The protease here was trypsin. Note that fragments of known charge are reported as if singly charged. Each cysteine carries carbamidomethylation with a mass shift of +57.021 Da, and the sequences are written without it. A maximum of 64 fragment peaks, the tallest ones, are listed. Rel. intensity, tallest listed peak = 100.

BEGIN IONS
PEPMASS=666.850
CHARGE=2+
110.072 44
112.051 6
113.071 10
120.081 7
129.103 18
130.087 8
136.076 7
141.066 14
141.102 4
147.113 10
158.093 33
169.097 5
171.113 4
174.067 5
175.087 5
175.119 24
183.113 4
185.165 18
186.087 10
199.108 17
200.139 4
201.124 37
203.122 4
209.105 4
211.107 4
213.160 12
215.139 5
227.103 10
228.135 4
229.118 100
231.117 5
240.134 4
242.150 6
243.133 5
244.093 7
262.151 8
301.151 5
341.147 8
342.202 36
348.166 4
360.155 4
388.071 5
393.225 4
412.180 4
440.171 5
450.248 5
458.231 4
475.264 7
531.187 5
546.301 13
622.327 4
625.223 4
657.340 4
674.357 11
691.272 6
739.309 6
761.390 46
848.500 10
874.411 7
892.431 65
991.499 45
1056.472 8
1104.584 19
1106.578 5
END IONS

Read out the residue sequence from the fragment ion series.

Precursor at m/z 666.850 and 2+, hence neutral mass 1331.685 Da.

We read the y series from the C-terminus, starting from water plus a proton (19.018):
y1 175.119: +156.101 = R
y2 262.151: +87.032 = S
y4 475.264: +213.113 = a gap that could be G + R, or N + V
y5 546.301: +71.037 = A
y6 674.357: +128.056 = Q
y7 761.390: +87.033 = S
y8 892.431: +131.041 = M
y9 991.499: +99.068 = V
y10 1104.584: +113.085 = L/I
Step from the final y ion to the whole peptide (MH+): 228.11 = a gap that could be D + L/I, or E + V, or M + P

b series, N-terminal residue first, counted from a proton (1.007):
b2 229.118: +228.111 = a gap that could be D + L/I, or E + V, or M + P
b3 342.202: +113.084 = L/I

Sequence with mass gaps: [228.111 Da]LVMSQA[213.113 Da]SR. I and L are not distinguished.

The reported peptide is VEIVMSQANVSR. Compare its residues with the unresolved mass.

VE weighs 228.111, for the gap of 228.111.
NV weighs 213.111, for the gap of 213.113.
Whole peptide: calculated 1331.687 Da, measured 1331.685.

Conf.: very high, 99%
Marked peaks:
y1-NH3	158.093
y1	175.119
int(IV-CO)	185.165
int(AN)	186.087
a2	201.124
int(VM-CO)	203.122
b2-H2O	211.107
int(IV)	213.160
int(EI-CO)	215.139
b2	229.118
int(VM)	231.117
int(EI)	243.133
y2	262.151
int(NVS)	301.151
b3	342.202
y4-NH3	458.231
y4	475.264
y5	546.301
y6	674.357
y7	761.390
y8	892.431
y9	991.499
y10	1104.584